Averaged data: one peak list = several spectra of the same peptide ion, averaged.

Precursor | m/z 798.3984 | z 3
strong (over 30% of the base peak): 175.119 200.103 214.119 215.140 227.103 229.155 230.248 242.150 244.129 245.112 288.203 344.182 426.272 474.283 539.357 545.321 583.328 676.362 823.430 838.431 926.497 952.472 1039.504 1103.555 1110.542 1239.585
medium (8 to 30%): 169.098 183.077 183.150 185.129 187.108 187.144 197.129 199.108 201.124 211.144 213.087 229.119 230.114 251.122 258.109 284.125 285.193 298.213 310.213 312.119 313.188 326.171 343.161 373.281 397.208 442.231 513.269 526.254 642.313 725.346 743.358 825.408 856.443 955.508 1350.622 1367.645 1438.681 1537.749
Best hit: AAAVEAETIVAQEASEFMAWLR - high, 99%
Modifications: none
Chemical formula: C106H165N27O34S
Theoretical neutral mass: 2392.1733 Da
Backbone bonds with an ion: 19 of 21
Labelled peaks: 175.119 is y_1, 288.203 is y_2, 474.283 is y_3, 545.321 is y_4, 676.362 is y_5, 823.430 is y_6, 952.472 is y_7, 1039.504 is y_8, 1110.542 is y_9, 1239.585 is y_10, 1367.645 is y_11, 1438.681 is y_12, 1537.749 is y_13, 214.119 is b_3, 313.188 is b_4, 442.231 is b_5, 513.269 is b_6, 642.313 is b_7, 743.358 is b_8, 856.443 is b_9, 955.508 is b_10, 1350.622 is y_11-NH3, 725.346 is b_8-H2O, 838.431 is b_9-H2O, 285.193 is a_4, 187.144 is int. TI-CO, 197.129 is int. TI-H2O, 200.103 is int. AQ, 201.124 is int. VE-CO, 215.140 is int. TI, 229.119 is int. VE, 230.114 is int. QE-CO, 242.150 is int. AAV, 258.109 is int. QE, 326.171 is int. ETI-H2O, 344.182 is int. ETI

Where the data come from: The specimen is from Escherichia coli. Precursors were fragmented using HCD.